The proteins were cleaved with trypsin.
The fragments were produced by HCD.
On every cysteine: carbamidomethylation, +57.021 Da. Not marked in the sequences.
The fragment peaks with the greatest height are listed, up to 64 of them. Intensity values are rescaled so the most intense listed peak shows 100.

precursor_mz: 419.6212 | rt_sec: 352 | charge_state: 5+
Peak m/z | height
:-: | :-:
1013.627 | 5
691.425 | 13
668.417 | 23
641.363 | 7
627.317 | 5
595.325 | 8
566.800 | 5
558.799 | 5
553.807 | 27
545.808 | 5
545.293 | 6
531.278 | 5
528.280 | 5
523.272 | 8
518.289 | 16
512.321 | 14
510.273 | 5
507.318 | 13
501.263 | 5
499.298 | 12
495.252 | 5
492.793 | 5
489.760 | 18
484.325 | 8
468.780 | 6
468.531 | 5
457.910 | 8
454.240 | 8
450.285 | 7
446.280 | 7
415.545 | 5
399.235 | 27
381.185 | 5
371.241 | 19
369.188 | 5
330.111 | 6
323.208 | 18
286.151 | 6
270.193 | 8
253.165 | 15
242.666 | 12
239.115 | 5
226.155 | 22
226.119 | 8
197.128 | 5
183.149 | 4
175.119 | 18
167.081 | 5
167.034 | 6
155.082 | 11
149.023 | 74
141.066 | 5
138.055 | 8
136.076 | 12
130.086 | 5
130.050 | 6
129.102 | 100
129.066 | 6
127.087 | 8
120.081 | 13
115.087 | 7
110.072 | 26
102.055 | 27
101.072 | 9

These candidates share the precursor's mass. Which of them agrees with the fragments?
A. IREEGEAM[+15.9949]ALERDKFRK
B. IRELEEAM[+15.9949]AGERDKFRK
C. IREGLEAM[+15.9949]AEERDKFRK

B fits best.

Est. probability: 0.99
Assigned peaks: 450.285 y3, 518.289 y8²⁺, 553.807 y9²⁺, 270.193 b2, 399.235 b3, 512.321 b4, 641.363 b5, 129.102 y1-H2O, 130.086 y1-NH3, 545.293 y9-NH3²⁺, 253.165 b2-NH3, 127.087 b2-NH3²⁺, 371.241 a3, 484.325 a4, 528.280 RELE internal, 102.055 immonium E, 120.081 immonium F